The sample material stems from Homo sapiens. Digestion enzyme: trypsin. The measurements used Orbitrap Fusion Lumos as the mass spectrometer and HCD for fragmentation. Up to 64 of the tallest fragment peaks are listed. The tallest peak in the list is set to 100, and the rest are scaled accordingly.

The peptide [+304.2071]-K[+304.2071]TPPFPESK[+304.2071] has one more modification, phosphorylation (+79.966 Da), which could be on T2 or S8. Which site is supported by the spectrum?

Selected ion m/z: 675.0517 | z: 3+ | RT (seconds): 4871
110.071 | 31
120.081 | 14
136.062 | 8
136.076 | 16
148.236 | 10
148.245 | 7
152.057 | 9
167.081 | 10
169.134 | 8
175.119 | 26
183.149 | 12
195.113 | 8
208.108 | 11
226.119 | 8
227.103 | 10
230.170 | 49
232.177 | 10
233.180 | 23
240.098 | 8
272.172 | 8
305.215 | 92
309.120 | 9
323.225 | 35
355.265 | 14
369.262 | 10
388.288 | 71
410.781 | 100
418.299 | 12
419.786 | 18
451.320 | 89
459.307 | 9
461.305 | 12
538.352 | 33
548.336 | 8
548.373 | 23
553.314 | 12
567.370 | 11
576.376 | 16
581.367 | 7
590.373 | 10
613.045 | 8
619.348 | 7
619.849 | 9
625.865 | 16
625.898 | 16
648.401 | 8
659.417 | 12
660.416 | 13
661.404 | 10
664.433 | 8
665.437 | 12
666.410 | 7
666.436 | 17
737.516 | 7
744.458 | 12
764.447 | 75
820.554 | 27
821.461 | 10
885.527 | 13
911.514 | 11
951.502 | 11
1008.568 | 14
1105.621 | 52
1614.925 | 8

T2 bears the modification, and the peptide is [+304.2071]-K[+304.2071]T[+79.9663]PPFPESK[+304.2071]. ion(s): y2 at 538.352, y4 at 764.447 and y7 at 1105.621 | fits: T2 | does not fit: S8.

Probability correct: 99%
Identified fragments:
- 120.081: immonium F
- 305.215: intact tag
- 369.262: b1 2+
- 410.781: b2-H3PO4 2+
- 451.320: y1
- 459.307: b3-H3PO4 2+
- 538.352: y2
- 553.314: y7 2+
- 581.367: b5-H3PO4 2+
- 737.516: b1
- 764.447: y4
- 820.554: b2-H3PO4
- 911.514: y5
- 1008.568: y6
- 1105.621: y7